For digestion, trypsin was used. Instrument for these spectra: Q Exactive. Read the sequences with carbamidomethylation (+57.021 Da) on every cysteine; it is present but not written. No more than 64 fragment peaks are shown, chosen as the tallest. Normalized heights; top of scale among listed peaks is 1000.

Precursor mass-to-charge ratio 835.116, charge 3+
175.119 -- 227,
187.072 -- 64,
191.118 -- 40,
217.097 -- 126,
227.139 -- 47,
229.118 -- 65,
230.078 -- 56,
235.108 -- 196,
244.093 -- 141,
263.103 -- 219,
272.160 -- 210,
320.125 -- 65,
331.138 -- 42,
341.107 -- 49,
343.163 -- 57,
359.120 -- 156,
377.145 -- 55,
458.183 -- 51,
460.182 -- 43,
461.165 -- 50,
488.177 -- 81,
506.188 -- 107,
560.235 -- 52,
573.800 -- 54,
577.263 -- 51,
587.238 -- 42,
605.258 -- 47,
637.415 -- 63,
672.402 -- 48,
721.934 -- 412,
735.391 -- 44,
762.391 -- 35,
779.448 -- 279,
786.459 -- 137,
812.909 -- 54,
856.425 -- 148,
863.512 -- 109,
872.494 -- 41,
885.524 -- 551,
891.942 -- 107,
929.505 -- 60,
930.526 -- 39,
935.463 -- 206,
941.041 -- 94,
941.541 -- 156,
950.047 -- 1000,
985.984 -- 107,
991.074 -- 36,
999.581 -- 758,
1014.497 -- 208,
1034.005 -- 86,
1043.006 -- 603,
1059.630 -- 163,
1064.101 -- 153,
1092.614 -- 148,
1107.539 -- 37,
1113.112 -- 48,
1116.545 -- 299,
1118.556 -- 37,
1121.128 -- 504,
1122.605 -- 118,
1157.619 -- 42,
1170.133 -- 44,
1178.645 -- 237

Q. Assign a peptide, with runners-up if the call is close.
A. FDGGEVEVLDVQRPVPELVLHR
Probability: 99%

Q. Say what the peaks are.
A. 175.12 (y1) | 187.07 (internal GE) | 229.12 (internal EV) | 230.08 (internal DGG) | 235.11 (a2) | 244.09 (internal GGE) | 263.10 (b2) | 320.13 (b3) | 343.16 (internal DVQ) | 359.12 (internal DGGE) | 377.15 (b4) | 488.18 (b5-H2O) | 506.19 (b5) | 577.26 (a6) | 605.26 (b6) | 637.42 (y5) | 672.40 (y11^2) | 721.93 (y12^2) | 779.45 (y13^2) | 863.51 (y7) | 885.52 (y15^2) | 941.04 (y16-H2O^2) | 941.54 (y16-NH3^2) | 950.05 (y16^2) | 991.07 (y17-NH3^2) | 999.58 (y17^2) | 1059.63 (y9) | 1064.10 (y18^2) | 1092.61 (y19^2) | 1121.13 (y20^2) | 1170.13 (y21-NH3^2) | 1178.65 (y21^2)

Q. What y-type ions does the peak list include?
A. y1, y5, y7, y9, y11, y12, y13, y15, y16, y17, y18, y19, y20 and y21.